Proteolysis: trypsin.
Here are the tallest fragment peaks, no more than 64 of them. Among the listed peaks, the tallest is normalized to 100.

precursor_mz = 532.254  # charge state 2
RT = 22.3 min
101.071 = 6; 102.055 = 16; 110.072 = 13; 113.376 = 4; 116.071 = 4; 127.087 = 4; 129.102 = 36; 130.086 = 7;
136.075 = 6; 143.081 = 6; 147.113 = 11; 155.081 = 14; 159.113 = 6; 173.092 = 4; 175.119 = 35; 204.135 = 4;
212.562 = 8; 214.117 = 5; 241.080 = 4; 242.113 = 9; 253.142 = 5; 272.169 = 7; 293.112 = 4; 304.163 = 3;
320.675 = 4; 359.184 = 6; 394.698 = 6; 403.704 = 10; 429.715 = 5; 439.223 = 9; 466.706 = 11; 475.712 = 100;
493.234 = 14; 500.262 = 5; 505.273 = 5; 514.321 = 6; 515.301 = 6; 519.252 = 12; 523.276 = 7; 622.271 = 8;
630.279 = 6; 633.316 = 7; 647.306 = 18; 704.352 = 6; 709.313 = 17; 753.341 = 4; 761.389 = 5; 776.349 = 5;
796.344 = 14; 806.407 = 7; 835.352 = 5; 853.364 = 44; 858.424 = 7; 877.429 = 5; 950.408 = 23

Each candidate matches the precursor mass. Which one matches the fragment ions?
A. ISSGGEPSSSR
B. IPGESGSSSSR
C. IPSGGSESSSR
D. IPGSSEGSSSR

It is D, IPGSSEGSSSR. b and y ions that find a matching peak: 4 for A, 5 for B, 5 for C and 8 for D.

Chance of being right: 99%
What each peak is: imm. E (102.06); int. PG-CO (127.09); int. PG (155.08); y1 (175.12); int. PGS (242.11); y10-H2O^2 (466.71); y10^2 (475.71); y5 (493.23); y6 (622.27); y7 (709.31); y8 (796.34); y9-H2O (835.35); y9 (853.36); y10 (950.41)